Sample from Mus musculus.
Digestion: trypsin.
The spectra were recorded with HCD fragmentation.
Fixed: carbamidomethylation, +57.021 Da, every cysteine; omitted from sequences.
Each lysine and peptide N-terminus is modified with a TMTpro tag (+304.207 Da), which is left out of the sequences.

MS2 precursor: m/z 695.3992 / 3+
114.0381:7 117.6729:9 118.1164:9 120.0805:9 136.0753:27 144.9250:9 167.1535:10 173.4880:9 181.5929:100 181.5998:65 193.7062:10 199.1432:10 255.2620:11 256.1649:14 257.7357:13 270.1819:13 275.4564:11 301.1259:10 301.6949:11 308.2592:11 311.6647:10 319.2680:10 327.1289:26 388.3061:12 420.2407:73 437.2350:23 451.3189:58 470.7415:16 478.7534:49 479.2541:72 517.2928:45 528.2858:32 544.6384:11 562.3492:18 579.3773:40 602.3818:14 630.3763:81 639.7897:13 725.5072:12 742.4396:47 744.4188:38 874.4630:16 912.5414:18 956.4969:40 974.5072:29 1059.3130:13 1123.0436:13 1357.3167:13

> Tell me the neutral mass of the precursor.
Multiplying (m/z − 1.00728) by 3 gives a neutral mass of 2083.176 Da.

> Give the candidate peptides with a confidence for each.
DPLNETVVGLYQK
Match probability: 99%

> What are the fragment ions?
b3 = 630.3763, b1 = 420.2407, y1 = 451.3189, y3 = 742.4396, b2 = 517.2928, b6-H2O = 956.4969, y2 = 579.3773, b4 = 744.4188, b6 = 974.5072, Y immonium = 136.0753, y5 = 912.5414, y2-NH3 = 562.3492, internal VVG = 256.1649, a3 = 602.3818, internal VGL = 270.1819, internal VV = 199.1432

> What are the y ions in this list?
y1, y2, y3 and y5.